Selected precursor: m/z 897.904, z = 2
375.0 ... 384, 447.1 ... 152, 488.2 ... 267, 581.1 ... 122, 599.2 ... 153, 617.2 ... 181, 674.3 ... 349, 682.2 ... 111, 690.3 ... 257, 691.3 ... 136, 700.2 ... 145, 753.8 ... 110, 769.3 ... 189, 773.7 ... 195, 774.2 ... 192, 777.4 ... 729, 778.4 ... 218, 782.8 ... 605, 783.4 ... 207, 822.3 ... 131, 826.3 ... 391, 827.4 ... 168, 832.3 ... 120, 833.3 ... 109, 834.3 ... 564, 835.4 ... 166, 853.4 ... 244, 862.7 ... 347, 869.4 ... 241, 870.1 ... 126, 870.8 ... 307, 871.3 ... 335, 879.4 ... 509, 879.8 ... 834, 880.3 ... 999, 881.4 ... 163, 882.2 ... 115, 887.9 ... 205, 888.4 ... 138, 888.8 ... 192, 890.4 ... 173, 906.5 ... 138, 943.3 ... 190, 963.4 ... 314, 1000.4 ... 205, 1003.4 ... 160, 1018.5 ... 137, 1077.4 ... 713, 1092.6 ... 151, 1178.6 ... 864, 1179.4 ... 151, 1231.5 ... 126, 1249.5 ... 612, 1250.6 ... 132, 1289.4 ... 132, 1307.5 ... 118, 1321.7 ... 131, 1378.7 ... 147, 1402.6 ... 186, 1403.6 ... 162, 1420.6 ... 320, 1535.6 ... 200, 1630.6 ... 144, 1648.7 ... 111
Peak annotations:
375.0 → y3 +DLK
488.2 → y4 +I
674.3 → y5 +W
834.3 → y6 +C[Carbamidomethyl]
963.4 → y7 +E
1077.4 → y8 +N
1178.6 → y9 +T
1249.5 → y10 +A
1378.7 → y11 +E
782.8 → y12^2+ +W
617.2 → b5
832.3 → b7 +TN
1307.5 → b10 +EC[Carbamidomethyl]W
1420.6 → b11 +I
1535.6 → b12 +D
1231.5 → y10-H2O
599.2 → b5-H2O
700.2 → b6-H2O
943.3 → b8-H2O
1289.4 → b10-H2O
1402.6 → b11-H2O
1630.6 → b13-H2O
1648.7 → b13 or y13-NH3
835.4 → y6 iso1
1179.4 → y9 iso1
1250.6 → y10 iso1
1403.6 → b11-H2O iso1
Candidates:
1) ETWEATNEC[Carbamidomethyl]WIDLK	almost certain
Modified residues: carbamidomethylation on C9
Theoretical neutral mass: 1793.7931 Da
Bonds covered: 11 of 13
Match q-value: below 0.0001

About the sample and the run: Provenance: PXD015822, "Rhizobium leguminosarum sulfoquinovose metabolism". Sample species: Rhizobium cf. leguminosarum. Sample conditions: material: whole cell lysate; treatment: sulfoquinovose. The enzyme used for digestion was trypsin. Instrument: LTQ Orbitrap Elite (fragmentation by CID). Low-resolution MS/MS; allow 0.5 m/z on fragment masses.